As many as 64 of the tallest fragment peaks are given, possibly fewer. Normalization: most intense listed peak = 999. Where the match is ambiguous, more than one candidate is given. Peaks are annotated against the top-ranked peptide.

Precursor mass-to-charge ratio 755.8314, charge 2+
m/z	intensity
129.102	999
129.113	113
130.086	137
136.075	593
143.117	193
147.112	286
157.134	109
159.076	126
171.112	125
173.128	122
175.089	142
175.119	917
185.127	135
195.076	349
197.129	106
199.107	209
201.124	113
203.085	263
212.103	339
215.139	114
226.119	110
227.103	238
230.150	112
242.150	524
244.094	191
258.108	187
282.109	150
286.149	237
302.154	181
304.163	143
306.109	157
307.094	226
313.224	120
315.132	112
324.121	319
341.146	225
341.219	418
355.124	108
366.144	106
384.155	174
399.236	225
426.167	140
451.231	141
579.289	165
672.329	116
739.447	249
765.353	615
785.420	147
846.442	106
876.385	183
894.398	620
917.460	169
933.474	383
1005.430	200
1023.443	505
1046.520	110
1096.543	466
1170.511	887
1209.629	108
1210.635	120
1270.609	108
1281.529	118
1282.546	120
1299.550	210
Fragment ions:
- y1, 175.119
- y2, 304.163
- y3, 451.231
- y4, 579.289
- y6, 765.353
- y7, 894.398
- y8, 1023.443
- y9, 1170.511
- y10, 1299.550
- b2, 212.103
- b3, 341.146
- y2-H2O, 286.149
- y7-H2O, 876.385
- y8-H2O, 1005.430
- y10-H2O, 1281.529
- b2-NH3, 195.076
- b3-NH3, 324.121
- internal GEQ, 315.132
- imm R, 129.113
Peptide call: NPEFEEGEQFER (prob. 90%)
Formula: C65H91N17O25
Error: +7.3 ppm
Backbone bonds with an ion: 9 of 11
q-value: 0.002

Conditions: The proteins were cleaved with trypsin. Mass spectrometer: Orbitrap Fusion Lumos.